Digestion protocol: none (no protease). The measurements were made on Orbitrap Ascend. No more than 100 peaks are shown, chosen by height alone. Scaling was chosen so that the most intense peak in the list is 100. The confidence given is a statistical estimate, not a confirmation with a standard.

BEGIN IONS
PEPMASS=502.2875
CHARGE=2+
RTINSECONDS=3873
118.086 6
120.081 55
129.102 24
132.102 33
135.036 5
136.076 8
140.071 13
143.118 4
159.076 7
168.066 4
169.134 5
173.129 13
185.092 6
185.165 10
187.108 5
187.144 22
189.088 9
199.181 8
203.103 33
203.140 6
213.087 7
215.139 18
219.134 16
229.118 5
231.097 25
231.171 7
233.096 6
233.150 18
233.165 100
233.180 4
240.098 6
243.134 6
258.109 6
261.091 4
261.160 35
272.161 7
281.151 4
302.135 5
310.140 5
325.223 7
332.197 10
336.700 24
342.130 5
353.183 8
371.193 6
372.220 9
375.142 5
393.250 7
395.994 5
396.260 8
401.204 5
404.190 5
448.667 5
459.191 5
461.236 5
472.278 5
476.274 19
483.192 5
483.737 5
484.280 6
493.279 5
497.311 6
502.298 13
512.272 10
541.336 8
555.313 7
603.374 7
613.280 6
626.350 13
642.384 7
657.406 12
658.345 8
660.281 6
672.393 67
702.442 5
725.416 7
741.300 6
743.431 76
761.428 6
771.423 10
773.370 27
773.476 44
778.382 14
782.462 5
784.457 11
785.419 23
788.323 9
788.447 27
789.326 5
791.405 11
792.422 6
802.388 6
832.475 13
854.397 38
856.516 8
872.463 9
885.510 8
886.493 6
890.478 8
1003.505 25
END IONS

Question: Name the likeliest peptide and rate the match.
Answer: {"TEAVKEITL": "99%"}

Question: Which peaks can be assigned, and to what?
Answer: 743.431 [a(7)], 773.476 [y(7)], 132.102 [y(1)], 203.103 [a(2)], 231.097 [b(2)], 233.150 [y(2)], 215.139 [y(2)-H2O], 771.423 [b(7)], 512.272 [b(5)-NH3], 872.463 [b(8)], 658.345 [b(6)], 213.087 [b(2)-H2O], 603.374 [y(5)], 702.442 [y(6)], 493.279 [parent-H2O 2+], 401.204 [b(4)], 302.135 [b(3)]

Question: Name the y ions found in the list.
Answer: y1, y2, y5, y6 and y7.

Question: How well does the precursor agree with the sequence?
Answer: A theoretical m/z of 502.2871 puts the error at +0.7 ppm.

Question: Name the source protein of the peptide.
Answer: Ubiquitin-like-conjugating enzyme ATG3 (ATG3, Q9NT62), residues 120 to 128.

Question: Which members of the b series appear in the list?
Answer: b2, b3, b4, b6, b7 and b8.